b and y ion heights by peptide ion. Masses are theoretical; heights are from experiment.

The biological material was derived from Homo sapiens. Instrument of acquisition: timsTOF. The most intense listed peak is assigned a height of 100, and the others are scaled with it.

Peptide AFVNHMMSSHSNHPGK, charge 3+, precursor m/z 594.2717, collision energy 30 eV
  301.187;53 [y3]
  318.181;45 [b3]
  438.246;44 [y4]
  541.246;45 [y10++]
  552.289;62 [y5]
  606.766;35 [y11++]
  639.321;70 [y6]
  672.285;57 [b12++]
  675.296;44 [y12++]
  700.324;100 [b6]
  732.317;66 [y13++]
  740.814;62 [b13++]
  776.380;57 [y7]
  781.851;62 [y14++]
  863.412;36 [y8]
  918.396;22 [b8]
  1005.428;51 [b9]

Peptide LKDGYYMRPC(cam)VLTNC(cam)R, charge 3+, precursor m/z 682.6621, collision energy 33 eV
  242.186;99 [b2]
  357.213;38 [b3]
  550.240;10 [y4]
  577.298;82 [b5]
  588.292;43 [y9++]
  642.797;34 [b10++]
  653.812;29 [y10++]
  663.324;56 [y5]
  692.331;31 [b11++]
  735.344;49 [y11++]
  740.361;11 [b6]
  762.393;17 [y6]
  816.876;72 [y12++]
  845.387;87 [y13++]
  902.900;45 [y14++]
  966.948;100 [y15++]

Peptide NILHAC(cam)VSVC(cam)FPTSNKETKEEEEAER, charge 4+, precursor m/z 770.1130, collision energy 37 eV
  341.218;21 [b3]
  404.710;33 [b7++]
  448.226;34 [b8++]
  497.761;44 [b9++]
  504.241;24 [y4]
  549.314;19 [b5]
  560.759;34 [y9++]
  577.776;18 [b10++]
  633.284;27 [y5]
  651.310;3 [b11++]
  689.328;32 [y11++]
  709.345;38 [b6]
  746.350;29 [y12++]
  762.326;8 [y6]
  789.866;9 [y13++]
  808.413;55 [b7]
  840.390;30 [y14++]
  888.916;100 [y15++]
  891.369;9 [y7]
  895.445;12 [b8]
  962.450;20 [y16++]
  994.514;18 [b9]
  1019.464;18 [y8]
  1042.465;32 [y17++]
  1092.000;38 [y18++]
  1120.512;17 [y9]
  1135.516;18 [y19++]
  1154.545;7 [b10]
  1158.559;7 [b20++]
  1301.613;15 [b11]

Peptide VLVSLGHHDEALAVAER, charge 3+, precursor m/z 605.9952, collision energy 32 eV
  375.199;53 [y3]
  474.267;50 [y4]
  545.304;41 [y5]
  555.781;63 [y10++]
  652.821;54 [y12++]
  658.388;7 [y6]
  709.363;69 [y13++]
  721.394;13 [b14++]
  729.425;28 [y7]
  752.879;100 [y14++]
  802.413;55 [y15++]
  858.468;58 [y8]
  858.955;51 [y16++]
  1087.553;41 [b10]
  1304.634;29 [y12]

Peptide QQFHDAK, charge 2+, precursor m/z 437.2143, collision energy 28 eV
  218.150;41 [y2]
  333.177;64 [y3]
  470.236;79 [y4]
  617.304;63 [y5]
  656.279;27 [b5]
  727.316;21 [b6]
  745.363;100 [y6]

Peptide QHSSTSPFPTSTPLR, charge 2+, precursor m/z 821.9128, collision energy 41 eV
  385.256;20 [y3]
  486.303;46 [y4]
  573.336;33 [y5]
  628.269;80 [b6]
  674.383;79 [y6]
  771.436;20 [y7]
  1015.557;84 [y9]
  1102.589;100 [y10]
  1203.637;58 [y11]

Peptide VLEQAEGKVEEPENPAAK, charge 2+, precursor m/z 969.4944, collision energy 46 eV
  386.240;100 [y4]
  470.261;83 [b4]
  500.283;100 [y5]
  726.378;59 [y7]
  727.362;94 [b7]
  954.525;27 [b9]
  1083.532;45 [y10]
  1211.627;8 [y11]
  1212.611;60 [b11]

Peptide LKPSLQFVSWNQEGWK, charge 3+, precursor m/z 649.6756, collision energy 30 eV
  407.745;72 [b7++]
  474.222;99 [y7++]
  517.738;100 [y8++]
  519.256;22 [y4]
  647.315;87 [y5]
  667.414;41 [b6]
  761.358;29 [y6]
  761.378;41 [y12++]
  814.482;70 [b7]
  947.437;59 [y7]
  1000.583;8 [b9]
  1034.469;30 [y8]

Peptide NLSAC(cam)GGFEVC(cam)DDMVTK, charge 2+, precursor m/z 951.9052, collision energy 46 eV
  347.229;73 [y3]
  593.296;85 [y5]
  603.255;65 [b6]
  708.323;84 [y6]
  807.345;75 [b8]
  868.354;100 [y7]
  967.422;31 [y8]
  1096.465;56 [y9]

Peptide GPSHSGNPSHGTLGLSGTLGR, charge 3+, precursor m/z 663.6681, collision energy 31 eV
  479.710;39 [b10++]
  503.294;31 [y5]
  523.226;50 [b6]
  558.745;78 [b12++]
  590.326;55 [y6]
  637.269;50 [b7]
  643.797;72 [b14++]
  676.868;63 [y14++]
  700.339;80 [b15++]
  733.889;64 [y15++]
  760.431;20 [y8]
  805.916;54 [y17++]
  873.515;31 [y9]
  874.445;100 [y18++]
  879.432;68 [b19++]
  1015.434;40 [b11]
  1031.584;37 [y11]

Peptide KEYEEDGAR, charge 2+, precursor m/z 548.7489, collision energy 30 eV
  258.145;9 [b2]
  303.178;31 [y3]
  418.204;24 [y4]
  421.208;11 [b3]
  547.247;28 [y5]
  550.251;18 [b4]
  676.290;37 [y6]
  679.293;15 [b5]
  794.320;21 [b6]
  839.353;100 [y7]
  851.342;5 [b7]
  922.379;12 [b8]
  968.396;40 [y8]

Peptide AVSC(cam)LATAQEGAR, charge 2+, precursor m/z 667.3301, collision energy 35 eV
  303.178;70 [y3]
  418.175;79 [b4]
  531.260;62 [b5]
  631.316;60 [y6]
  732.363;72 [y7]
  803.401;100 [y8]
  902.440;83 [b9]
  916.485;34 [y9]
  1076.515;56 [y10]
  1163.547;83 [y11]

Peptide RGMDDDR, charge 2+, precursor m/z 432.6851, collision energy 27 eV
  290.146;54 [y2]
  345.170;39 [b3]
  405.173;44 [y3]
  460.197;60 [b4]
  520.200;42 [y4]
  575.224;100 [b5]
  690.251;39 [b6]
  708.262;66 [y6]